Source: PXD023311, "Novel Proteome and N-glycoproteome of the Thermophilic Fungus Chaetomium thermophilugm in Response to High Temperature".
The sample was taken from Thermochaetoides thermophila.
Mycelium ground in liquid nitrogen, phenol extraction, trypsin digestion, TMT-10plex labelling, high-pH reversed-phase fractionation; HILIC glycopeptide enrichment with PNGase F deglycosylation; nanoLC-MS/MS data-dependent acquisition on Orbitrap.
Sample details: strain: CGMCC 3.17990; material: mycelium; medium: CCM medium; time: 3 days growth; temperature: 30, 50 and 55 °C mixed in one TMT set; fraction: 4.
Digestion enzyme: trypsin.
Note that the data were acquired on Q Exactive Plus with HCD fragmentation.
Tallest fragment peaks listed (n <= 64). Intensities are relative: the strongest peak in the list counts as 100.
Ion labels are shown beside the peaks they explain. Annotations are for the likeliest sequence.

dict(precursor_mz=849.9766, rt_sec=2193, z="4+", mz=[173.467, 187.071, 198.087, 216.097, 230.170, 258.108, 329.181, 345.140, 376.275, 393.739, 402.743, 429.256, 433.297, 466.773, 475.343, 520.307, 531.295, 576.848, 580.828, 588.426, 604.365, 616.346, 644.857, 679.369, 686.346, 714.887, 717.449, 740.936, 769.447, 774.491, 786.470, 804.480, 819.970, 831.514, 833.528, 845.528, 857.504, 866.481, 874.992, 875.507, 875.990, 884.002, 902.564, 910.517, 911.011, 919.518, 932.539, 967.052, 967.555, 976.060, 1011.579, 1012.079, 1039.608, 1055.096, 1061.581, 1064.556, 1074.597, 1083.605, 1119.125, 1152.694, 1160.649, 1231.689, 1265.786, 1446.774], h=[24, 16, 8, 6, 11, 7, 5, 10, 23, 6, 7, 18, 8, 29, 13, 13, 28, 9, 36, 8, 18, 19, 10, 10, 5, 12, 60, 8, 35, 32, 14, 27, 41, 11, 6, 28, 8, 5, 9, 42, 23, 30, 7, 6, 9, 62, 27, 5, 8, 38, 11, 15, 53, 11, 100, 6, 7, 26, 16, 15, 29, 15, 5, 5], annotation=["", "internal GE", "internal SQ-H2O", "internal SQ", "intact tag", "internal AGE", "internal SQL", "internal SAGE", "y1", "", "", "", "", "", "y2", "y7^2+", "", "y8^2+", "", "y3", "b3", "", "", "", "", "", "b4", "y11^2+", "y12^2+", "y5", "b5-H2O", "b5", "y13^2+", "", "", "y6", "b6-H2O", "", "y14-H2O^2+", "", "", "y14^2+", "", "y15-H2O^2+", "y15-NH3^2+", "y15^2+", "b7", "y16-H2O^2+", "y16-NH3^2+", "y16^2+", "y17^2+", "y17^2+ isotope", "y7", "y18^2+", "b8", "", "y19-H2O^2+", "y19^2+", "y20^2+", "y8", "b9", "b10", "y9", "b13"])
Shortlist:
#1 [TMT6plex]-FNLLSAGEVAGSALAQTGSQLIH[Carbamidomethyl]AGELVK[TMT6plex] (more likely than not, 70%)
Observed mass: 3395.877 Da